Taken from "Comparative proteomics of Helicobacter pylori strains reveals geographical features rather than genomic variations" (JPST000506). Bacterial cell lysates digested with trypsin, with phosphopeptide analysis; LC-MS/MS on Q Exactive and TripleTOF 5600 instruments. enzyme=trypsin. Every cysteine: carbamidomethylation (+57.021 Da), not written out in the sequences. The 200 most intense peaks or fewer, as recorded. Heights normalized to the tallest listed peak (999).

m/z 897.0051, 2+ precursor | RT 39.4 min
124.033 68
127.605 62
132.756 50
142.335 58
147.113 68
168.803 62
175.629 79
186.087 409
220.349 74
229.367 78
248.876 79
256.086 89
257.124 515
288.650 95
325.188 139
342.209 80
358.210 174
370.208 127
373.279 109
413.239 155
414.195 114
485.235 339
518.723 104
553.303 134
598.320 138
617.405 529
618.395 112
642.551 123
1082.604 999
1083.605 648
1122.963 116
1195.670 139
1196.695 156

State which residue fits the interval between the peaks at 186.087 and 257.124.
The spacing of 71.037 matches alanine (A), whose residue mass is 71.037.

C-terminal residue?
Residue: lysine (K).

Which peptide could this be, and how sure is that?
ANALDLIGFNFPFIIK
How sure: very strong
Alternative assignments: none close

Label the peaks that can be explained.
147.113 y1 | 186.087 b2 | 257.124 b3 | 358.210 internal PFI | 370.208 b4 | 373.279 y3 | 413.239 internal ALDL | 414.195 internal NALD | 485.235 b5 | 598.320 b6 | 617.405 y5 | 1082.604 y9 | 1083.605 y9 isotope

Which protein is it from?
D-alanine--D-alanine ligase (ddl, A0ABD4B674, Helicobacter pylori), residues 156 to 171.

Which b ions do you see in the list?
b2, b3, b4, b5 and b6.

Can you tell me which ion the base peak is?
Identity of m/z 1082.604: y9 - the last 9 residues (GFNFPFIIK), charge 1+.

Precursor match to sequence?
Error in ppm: +1.8 (calculated m/z 897.0034).